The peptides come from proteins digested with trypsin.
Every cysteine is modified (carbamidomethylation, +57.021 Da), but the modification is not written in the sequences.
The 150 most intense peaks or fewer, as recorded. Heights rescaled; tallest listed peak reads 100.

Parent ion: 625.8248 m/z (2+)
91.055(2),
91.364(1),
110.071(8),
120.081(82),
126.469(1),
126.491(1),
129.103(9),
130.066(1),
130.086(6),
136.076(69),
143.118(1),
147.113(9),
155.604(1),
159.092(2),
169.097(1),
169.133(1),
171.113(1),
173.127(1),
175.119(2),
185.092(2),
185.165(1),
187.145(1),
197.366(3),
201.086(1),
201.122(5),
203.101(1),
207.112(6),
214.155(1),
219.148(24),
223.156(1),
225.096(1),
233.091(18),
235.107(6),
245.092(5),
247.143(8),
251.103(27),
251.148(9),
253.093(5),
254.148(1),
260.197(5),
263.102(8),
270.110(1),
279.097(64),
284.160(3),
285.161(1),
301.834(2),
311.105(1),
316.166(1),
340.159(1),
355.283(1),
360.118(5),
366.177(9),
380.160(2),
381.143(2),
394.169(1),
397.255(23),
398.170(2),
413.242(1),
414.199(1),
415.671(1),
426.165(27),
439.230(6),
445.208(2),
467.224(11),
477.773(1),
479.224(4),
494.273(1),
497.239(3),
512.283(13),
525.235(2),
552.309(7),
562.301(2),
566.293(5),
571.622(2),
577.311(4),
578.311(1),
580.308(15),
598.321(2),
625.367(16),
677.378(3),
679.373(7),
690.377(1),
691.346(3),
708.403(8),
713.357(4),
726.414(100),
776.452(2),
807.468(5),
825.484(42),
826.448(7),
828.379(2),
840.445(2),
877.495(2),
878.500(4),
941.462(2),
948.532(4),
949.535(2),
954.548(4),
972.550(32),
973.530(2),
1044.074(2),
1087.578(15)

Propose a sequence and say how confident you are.
1. YDFVTLDHLK, probability 0.99

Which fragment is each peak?
y1 147.11 | y2 260.20 | y3 397.26 | y4 512.28 | y6 726.41 | y7 825.48 | y7++ 413.24 | y8 972.55 | y9 1087.58 | b2 279.10 | b3 426.17 | b4 525.24 | y1-H2O 129.10 | y1-NH3 130.09 | y4-H2O 494.27 | y6-H2O 708.40 | y7-H2O 807.47 | y8-H2O 954.55 | y8-H2O++ 477.77 | a2 251.10 | a3 398.17 | a4 497.24 | int. VT-CO 173.13 | int. VT 201.12 | int. FV-CO 219.15 | int. HL-CO 223.16 | int. DF-CO 235.11 | int. FV 247.14 | int. HL 251.15 | int. DH 253.09 | int. DF 263.10 | int. LDH 366.18 | int. TLDH 467.22 | imm H 110.07 | imm F 120.08 | imm Y 136.08

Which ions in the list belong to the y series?
y1, y2, y3, y4, y6, y7, y8 and y9.

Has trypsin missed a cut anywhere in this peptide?
Zero missed sites.

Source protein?
beta-galactosidase (SMACR_06980, A0A8S8ZLJ7), residues 620 to 629.